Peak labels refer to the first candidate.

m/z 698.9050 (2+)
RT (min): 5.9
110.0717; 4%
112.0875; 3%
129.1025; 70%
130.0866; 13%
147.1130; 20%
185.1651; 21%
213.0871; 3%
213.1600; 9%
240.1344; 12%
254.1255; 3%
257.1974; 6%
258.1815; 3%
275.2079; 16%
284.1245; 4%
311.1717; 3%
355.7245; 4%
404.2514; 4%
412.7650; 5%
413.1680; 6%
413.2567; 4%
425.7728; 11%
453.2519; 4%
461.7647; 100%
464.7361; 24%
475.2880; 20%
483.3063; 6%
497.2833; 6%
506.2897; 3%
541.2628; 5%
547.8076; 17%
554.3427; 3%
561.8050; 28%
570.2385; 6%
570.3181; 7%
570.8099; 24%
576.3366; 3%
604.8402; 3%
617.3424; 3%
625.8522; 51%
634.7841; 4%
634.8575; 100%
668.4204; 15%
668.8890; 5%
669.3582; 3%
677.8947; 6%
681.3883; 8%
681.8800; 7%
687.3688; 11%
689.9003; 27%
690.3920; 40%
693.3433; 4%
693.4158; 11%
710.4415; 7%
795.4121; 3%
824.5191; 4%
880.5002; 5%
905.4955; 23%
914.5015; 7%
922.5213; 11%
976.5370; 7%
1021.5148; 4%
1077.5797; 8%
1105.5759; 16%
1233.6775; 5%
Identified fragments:
147.11,y1
275.21,y2
404.25,y3
475.29,y4
687.37,y6
914.50,y8
213.16,b2
483.31,b4
554.34,b5
710.44,b6
355.72,b6++
922.52,b8
461.76,b8++
497.28,b9++
561.81,b10++
625.85,b11++
129.10,y1-H2O
130.09,y1-NH3
257.20,y2-H2O
258.18,y2-NH3
669.36,y6-H2O
693.42,b6-NH3
905.50,b8-NH3
453.25,b8-NH3++
976.54,b9-NH3
1105.58,b10-NH3
1233.68,b11-NH3
617.34,b11-NH3++
185.17,a2
689.90,parent-H2O++
690.39,parent-NH3++
213.09,internal PD
284.12,internal PDA
413.17,internal PDAE
541.26,internal PDAEK
112.09,imm(R-NH3)
Match: VLNRARPDAEKK
How sure: 99%
Alternatives: none in contention
Mods: none | Elemental formula: C59H105N21O18 | Calculated mass: 1395.7946 Da | Precursor mass error: +0.6 ppm | Matched intensity: 66% | Cleavages seen: 8 of 11 | Protein: Actin-related protein 2/3 complex subunit 2 (Arpc2, Q9CVB6) | Protein positions: 276-287 | Taxon: Mus musculus | Precursor neutral mass: 1395.795 Da | Stretches of unproven order: V1-L2, N3-R4, P7-D8

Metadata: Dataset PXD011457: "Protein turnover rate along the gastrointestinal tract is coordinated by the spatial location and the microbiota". The biological source of the sample is Mus musculus. Sample conditions: fraction: SAX fraction pH 11. Cleavage enzyme: trypsin. Fragmentation used: HCD.